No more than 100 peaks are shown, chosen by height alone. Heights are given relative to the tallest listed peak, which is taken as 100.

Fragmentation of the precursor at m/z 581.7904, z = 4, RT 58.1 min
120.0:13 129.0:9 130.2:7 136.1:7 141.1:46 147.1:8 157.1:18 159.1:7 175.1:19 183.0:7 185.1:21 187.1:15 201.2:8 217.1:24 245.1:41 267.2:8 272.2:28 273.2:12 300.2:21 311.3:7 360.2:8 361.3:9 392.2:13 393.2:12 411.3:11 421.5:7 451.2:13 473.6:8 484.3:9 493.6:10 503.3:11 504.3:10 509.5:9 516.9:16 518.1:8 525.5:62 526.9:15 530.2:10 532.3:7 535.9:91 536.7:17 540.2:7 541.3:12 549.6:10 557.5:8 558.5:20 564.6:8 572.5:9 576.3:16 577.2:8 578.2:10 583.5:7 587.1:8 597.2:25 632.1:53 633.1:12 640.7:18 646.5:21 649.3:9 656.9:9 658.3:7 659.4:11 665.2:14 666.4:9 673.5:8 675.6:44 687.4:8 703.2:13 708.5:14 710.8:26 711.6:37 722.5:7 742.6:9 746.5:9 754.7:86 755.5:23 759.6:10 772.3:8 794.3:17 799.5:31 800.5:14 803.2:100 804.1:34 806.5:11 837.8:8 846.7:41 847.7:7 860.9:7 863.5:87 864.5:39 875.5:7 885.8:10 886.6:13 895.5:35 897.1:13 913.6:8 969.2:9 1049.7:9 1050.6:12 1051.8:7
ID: GSPFFPSPSASPDRADSPLVHR 99%
Elemental formula: C103H154N30O32; Calculated mass: 2323.1345 Da; Precursor mass error: -0.9 ppm; Explained intensity: 29%; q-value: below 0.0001; Species: Toxoplasma gondii; Neutral mass: 2323.132 Da; Residues whose order the peaks leave open: G1-P6, P12-D13, R14-D16, P18-L19, V20-H21
Marked peaks: Imm-F at 120.0; y1+ at 175.1; y5++ at 311.3; y3+ at 411.3; y15+++ at 535.9; y11++ at 632.1; y12++ at 675.6; y6+ at 708.5; y13++ at 710.8; y14++ at 754.7; y15++ at 803.2; y16++ at 846.7; y9+ at 1050.6

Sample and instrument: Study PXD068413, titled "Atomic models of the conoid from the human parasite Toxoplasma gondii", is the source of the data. The sample is from Toxoplasma gondii. Cryo-EM structures of the Toxoplasma gondii conoid complexes were determined and conoid proteins identified. Proteomics of isolated conoid preparations (gel-separated, pooled sections) supported protein identification; a single run is deposited. The peptides come from proteins digested with trypsin. Instrument | Orbitrap Eclipse. MS2 resolution: low (0.5 m/z tolerance).